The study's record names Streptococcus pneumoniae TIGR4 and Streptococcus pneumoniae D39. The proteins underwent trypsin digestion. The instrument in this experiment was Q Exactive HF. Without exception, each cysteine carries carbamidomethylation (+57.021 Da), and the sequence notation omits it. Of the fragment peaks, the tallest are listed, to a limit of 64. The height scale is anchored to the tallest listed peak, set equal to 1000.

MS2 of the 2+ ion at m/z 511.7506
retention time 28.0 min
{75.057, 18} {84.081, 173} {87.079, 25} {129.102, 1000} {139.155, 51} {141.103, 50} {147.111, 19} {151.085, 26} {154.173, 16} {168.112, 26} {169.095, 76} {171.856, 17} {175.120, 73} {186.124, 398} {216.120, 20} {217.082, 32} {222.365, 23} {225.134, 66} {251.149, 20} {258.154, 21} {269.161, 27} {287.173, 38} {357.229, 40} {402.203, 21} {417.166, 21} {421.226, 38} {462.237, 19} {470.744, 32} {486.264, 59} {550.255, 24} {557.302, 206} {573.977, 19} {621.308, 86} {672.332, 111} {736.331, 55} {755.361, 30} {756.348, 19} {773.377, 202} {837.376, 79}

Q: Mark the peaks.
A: y1 175.120 | y3 421.226 | y4 550.255 | y5 621.308 | y6 736.331 | y7 837.376 | b2 186.124 | b3 287.173 | b4 402.203 | y3-CH4SO 357.229 | y6-CH4SO 672.332 | y7-CH4SO 773.377 | b2-H2O 168.112 | b2-NH3 169.095 | b3-H2O 269.161 | internal TDAE 417.166 | imm(K-NH3) 84.081

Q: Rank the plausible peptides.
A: GKTDAEVM[Oxidation]R (0.99)

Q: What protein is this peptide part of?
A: Glutamate dehydrogenase (gdhA, A0A0H2ZR49, Streptococcus pneumoniae), residues 138 to 146.